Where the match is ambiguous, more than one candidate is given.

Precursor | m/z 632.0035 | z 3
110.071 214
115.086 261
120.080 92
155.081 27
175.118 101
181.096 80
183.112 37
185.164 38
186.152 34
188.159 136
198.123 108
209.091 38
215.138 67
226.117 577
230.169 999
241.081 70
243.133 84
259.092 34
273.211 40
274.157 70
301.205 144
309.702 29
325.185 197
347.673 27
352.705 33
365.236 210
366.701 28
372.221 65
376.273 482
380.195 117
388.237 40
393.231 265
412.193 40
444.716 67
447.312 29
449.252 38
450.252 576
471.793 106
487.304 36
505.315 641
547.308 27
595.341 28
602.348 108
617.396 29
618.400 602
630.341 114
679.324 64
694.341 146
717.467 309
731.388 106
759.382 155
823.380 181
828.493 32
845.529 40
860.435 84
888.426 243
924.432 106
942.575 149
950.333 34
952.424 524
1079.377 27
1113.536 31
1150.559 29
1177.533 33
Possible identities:
#1 [TMT6plex]-YGPM[Oxidation]EEPQVIEK[TMT6plex] - 99%
Modifications: a TMT 6/10/11-plex tag on the N-terminus, oxidation on M4 and a TMT 6/10/11-plex tag on K12 | Chemical formula: C79[13C]8H138N16[15N]2O26S | Observed mass: 1892.989 Da | Order taken from the database: none
Assignments: y1 +K[TMT6plex] = 376.273, y2 +E = 505.315, y3 +I = 618.400, y3++ = 309.702, y4 +V = 717.467, y5 +Q = 845.529, y6 +P = 942.575, y6++ = 471.793, b1 +[TMT6plex]-Y = 393.231, b2 +G = 450.252, b3 +P = 547.308, b4 +M[Oxidation] = 694.341, b5 +E = 823.380, b6 +E = 952.424, b8 +PQ = 1177.533, y2-H2O = 487.304, y5-NH3 = 828.493, b4-CH4SO = 630.341, b5-CH4SO = 759.382, b6-CH4SO = 888.426, b8-CH4SO = 1113.536, a1 = 365.236, a6 = 924.432, int(GP) = 155.081, int(PQ-CO) = 198.123, int(IE-CO) = 215.138, int(PQ) = 226.117, int(EE-H2O) = 241.081, int(IE) = 243.133, int(EE) = 259.092, int(PQV) = 325.185, whole tag = 230.169

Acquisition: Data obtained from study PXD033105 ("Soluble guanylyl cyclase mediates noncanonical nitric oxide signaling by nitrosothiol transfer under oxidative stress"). Species listed for the study: Mus musculus and Rattus norvegicus. Protease: trypsin. Instrument: Q Exactive HF.